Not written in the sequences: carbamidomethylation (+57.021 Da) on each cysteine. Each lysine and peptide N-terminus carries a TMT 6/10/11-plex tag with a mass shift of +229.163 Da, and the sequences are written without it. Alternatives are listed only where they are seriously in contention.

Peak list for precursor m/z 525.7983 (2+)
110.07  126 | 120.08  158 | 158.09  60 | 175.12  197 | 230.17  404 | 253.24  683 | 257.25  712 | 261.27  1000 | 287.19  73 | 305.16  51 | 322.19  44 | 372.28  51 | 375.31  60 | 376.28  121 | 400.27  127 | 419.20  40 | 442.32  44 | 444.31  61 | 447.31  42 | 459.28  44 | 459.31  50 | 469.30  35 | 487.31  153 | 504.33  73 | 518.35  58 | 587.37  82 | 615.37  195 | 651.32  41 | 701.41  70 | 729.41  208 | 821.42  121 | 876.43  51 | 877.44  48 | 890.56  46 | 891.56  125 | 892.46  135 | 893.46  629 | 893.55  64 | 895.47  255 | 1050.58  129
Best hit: GLSQNFR
ID confidence: 99%
Alternatives: none found
Mods: only the fixed ones
Monoisotopic mass: 1049.5821 Da
Mass error: -0.0 ppm
From protein: Nesprin-1 (MGAL_10B092269, A0A8B6GHV0)
Location: 1525-1531
Order not fixed by the main ion series: none
Assignments:
120.08  imm. F
158.09  y1-NH3
175.12  y1
230.17  intact tag
287.19  b1
305.16  y2-NH3
322.19  y2
372.28  a2
400.27  b2
419.20  y3-NH3
459.31  a3
469.30  b3-H2O
487.31  b3
587.37  a4
615.37  b4
651.32  y5
701.41  a5
729.41  b5
1050.58  parent

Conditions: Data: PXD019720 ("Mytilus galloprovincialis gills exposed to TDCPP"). The sample was taken from Mytilus galloprovincialis. Sample details: run type: fraction series; material: gills; mixed conditions: control, solvent control (acetone) and TDCPP 10 µg/L at 7 and 28 days; extract: high pH reversed-phase peptide fraction; fraction: fraction 6. The peptides result from digestion with trypsin. The instrument used was LTQ Orbitrap Elite.